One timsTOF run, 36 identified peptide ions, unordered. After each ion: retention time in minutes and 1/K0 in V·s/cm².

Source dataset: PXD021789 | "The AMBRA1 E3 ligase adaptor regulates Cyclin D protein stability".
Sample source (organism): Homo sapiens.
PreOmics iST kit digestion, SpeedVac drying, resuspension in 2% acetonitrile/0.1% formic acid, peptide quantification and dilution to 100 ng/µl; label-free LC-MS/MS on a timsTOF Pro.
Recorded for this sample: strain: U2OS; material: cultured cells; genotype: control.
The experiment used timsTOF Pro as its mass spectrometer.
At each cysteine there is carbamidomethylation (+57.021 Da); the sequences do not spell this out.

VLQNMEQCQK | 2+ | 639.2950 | 6.3 min | 0.930
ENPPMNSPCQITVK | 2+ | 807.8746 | 14.5 min | 1.036
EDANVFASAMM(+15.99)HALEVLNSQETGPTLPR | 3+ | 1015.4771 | 39.5 min | 1.060
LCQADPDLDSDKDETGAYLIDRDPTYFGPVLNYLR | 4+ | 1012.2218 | 32.0 min | 0.958
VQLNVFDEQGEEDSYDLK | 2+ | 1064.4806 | 22.9 min | 1.192
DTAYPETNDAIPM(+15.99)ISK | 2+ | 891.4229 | 18.2 min | 1.106
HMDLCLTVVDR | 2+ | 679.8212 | 19.2 min | 0.971
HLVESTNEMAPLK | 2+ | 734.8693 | 13.0 min | 1.012
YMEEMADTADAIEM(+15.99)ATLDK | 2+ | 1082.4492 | 27.1 min | 1.236
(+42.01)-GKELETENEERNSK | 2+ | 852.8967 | 20.4 min | 1.076
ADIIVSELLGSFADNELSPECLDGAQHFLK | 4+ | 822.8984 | 38.9 min | 0.914
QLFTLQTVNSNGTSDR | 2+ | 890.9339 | 19.7 min | 1.098
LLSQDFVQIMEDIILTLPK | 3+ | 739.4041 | 47.1 min | 1.004
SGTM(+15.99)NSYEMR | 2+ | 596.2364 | 4.6 min | 0.918
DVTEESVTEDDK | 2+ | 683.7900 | 7.7 min | 0.951
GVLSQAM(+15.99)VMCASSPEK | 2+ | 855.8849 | 16.5 min | 1.073
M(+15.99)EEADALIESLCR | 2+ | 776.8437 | 23.2 min | 1.026
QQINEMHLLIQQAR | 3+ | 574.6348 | 19.7 min | 0.860
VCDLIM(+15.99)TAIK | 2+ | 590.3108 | 18.5 min | 0.921
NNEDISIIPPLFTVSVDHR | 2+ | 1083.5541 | 31.7 min | 1.211
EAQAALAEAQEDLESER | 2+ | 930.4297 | 19.6 min | 1.128
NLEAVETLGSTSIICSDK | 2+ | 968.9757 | 32.9 min | 1.266
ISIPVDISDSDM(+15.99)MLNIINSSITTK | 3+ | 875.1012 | 36.3 min | 0.992
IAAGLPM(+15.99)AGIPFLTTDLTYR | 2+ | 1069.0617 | 33.9 min | 1.245
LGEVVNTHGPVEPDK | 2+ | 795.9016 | 11.7 min | 1.083
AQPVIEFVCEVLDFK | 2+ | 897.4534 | 40.8 min | 1.116
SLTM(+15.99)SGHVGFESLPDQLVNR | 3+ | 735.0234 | 22.5 min | 0.914
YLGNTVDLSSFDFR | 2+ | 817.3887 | 26.8 min | 1.063
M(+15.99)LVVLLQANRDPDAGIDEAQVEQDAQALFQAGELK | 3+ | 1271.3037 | 35.5 min | 1.158
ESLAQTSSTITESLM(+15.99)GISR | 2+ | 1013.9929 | 25.1 min | 1.183
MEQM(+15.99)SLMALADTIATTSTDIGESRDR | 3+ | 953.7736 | 36.7 min | 1.032
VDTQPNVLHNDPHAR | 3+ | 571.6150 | 8.0 min | 0.861
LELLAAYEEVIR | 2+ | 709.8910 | 29.9 min | 1.024
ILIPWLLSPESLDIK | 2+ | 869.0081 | 39.5 min | 1.104
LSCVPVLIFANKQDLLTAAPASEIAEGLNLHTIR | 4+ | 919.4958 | 36.5 min | 1.057
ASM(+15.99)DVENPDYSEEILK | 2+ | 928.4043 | 17.7 min | 1.119